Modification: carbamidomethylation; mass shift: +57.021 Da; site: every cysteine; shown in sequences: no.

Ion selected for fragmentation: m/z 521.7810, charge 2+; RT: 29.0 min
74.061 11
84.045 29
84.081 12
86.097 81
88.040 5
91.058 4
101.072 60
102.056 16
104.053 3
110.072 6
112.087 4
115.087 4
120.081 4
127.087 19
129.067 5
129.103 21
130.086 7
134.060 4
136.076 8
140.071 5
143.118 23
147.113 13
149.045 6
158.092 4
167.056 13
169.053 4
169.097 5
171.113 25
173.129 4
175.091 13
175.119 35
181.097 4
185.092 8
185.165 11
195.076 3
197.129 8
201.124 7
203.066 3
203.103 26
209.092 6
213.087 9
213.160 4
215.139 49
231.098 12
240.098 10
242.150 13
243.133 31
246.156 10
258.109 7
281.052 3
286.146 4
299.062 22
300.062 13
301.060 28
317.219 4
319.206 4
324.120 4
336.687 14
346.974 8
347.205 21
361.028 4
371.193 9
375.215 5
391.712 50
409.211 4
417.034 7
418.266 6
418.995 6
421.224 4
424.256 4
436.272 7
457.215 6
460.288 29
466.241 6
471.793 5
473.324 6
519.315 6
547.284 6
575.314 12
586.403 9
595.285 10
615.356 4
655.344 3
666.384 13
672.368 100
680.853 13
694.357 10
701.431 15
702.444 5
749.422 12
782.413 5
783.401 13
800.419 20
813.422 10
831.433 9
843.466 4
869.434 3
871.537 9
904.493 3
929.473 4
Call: LEQPDLTAR
Confidence: very strong
Close rivals: none found
Modified residues: none | Intensity explained: 49% | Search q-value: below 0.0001 | From protein: Uncharacterized protein (FRAAL0371, Q0RTQ1) | Position in protein: 59-67
Ions assigned: 175.119 = y1, 246.156 = y2, 347.205 = y3, 460.288 = y4, 575.314 = y5, 672.368 = y6, 336.687 = y6++, 800.419 = y7, 929.473 = y8, 243.133 = b2, 371.193 = b3, 158.092 = y1-NH3, 655.344 = y6-NH3, 782.413 = y7-H2O, 783.401 = y7-NH3, 391.712 = y7-H2O++, 215.139 = a2, 74.061 = immonium T, 84.045 = immonium E-H2O, 86.097 = immonium L/I, 88.040 = immonium D, 101.072 = immonium Q, 102.056 = immonium E, 112.087 = immonium R-NH3
Further peaks fit a co-eluting peptide: TEM[Oxidation]FTTGIK/2 at m/z 522.26, with 147.113 = y1, 231.098 = b2, 317.219 = y3, 418.266 = y4, 519.315 = y5, 666.384 = y6, 813.422 = y7

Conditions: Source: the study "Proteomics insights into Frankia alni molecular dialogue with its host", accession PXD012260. This sample is of Frankia alni ACN14a origin. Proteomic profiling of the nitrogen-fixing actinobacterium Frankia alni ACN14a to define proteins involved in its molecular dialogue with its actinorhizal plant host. Recorded for this sample: strain: ACN14a. Protease used: trypsin. Run on Q Exactive.